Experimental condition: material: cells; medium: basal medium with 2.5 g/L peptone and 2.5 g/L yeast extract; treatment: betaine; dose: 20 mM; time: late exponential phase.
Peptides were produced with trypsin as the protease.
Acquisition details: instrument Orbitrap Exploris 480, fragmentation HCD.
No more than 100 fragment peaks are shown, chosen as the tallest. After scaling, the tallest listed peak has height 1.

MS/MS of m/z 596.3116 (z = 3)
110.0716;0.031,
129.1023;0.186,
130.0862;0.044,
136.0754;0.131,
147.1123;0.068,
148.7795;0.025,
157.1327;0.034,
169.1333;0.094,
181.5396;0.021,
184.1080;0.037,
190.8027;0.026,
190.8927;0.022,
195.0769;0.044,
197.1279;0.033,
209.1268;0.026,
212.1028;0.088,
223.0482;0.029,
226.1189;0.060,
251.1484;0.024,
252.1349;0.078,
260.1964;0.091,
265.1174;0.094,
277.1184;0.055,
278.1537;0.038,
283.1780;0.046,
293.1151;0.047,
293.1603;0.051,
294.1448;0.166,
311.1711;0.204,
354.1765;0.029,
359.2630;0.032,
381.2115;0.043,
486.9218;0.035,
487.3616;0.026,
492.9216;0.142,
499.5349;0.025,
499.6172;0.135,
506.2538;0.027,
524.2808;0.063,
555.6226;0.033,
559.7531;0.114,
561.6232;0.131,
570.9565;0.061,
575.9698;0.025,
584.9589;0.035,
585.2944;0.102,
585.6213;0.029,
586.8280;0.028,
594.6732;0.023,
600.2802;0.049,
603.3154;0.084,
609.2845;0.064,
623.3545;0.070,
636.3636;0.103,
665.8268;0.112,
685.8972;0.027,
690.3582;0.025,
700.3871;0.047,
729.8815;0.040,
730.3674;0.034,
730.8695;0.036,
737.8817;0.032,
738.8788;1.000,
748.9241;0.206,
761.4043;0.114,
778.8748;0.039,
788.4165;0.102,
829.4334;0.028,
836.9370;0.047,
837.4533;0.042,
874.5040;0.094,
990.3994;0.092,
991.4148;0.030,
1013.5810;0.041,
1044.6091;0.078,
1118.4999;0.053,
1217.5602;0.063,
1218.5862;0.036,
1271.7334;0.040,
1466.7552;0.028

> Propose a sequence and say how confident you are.
#1 NPVPMTREEMDKVLK (confidence 0.99)

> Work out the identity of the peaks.
y1 147.1123; y2 260.1964; y3 359.2630; y4 487.3616; y11²⁺ 690.3582; y12²⁺ 738.8788; y12³⁺ 492.9216; y13²⁺ 788.4165; y14²⁺ 836.9370; b2 212.1028; b3 311.1711; y1-H2O 129.1023; y1-NH3 130.0862; y12-H2O²⁺ 729.8815; y12-NH3²⁺ 730.3674; b2-NH3 195.0769; b3-H2O 293.1603; b3-NH3 294.1448; a2 184.1080; a3 283.1780; y12-NH3²⁺ isotope 730.8695